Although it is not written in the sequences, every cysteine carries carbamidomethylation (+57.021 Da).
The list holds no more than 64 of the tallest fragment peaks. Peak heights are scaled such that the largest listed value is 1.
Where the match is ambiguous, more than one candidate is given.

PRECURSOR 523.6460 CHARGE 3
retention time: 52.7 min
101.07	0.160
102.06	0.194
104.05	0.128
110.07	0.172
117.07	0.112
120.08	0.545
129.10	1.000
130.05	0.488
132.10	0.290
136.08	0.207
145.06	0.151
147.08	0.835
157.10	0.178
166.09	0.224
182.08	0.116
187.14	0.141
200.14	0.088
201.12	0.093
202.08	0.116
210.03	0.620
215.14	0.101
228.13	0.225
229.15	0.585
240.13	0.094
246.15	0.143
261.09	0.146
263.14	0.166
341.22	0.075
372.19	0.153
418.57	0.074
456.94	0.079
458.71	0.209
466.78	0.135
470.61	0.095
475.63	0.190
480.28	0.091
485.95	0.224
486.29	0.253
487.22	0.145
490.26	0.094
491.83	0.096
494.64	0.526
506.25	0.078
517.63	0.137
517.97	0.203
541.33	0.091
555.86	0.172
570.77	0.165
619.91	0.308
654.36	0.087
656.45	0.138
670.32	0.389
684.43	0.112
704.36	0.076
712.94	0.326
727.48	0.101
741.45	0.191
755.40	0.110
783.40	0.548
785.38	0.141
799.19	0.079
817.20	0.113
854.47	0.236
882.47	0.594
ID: SGGEKQRVAIARAIL (confident, 99%)
Monoisotopic mass: 1567.9158 Da | Error: +0.2 ppm | Matched intensity: 26% | Backbone bonds with an ion: 10 of 14 | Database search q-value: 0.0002 | Taxon: Homo sapiens | Measured neutral mass: 1567.916 Da
Fragment annotation:
- 101.07: Q immonium
- 102.06: E immonium
- 117.07: a2
- 132.10: y1
- 145.06: b2
- 202.08: b3
- 372.19: b7++
- 475.63: y13+++
- 491.83: y9++
- 494.64: y14+++
- 517.97: precursor-NH3+++
- 555.86: y10++
- 619.91: y11++
- 654.36: b13-NH3++
- 656.45: y6
- 684.43: y12++
- 712.94: y13++
- 727.48: y7
- 741.45: y14++

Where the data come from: Biological source: Homo sapiens. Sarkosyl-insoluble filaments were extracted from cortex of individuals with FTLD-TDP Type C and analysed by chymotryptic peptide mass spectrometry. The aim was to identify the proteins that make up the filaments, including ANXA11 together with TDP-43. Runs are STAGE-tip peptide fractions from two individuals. Sample details: material: prefrontal cortex, sarkosyl-insoluble filament extract; clinical group: FTLD-TDP type C; extract: sarkosyl-insoluble, chymotrypsin digest; fraction: 1. Proteolysis: chymotrypsin. Which instrument and fragmentation? Q Exactive Plus and HCD.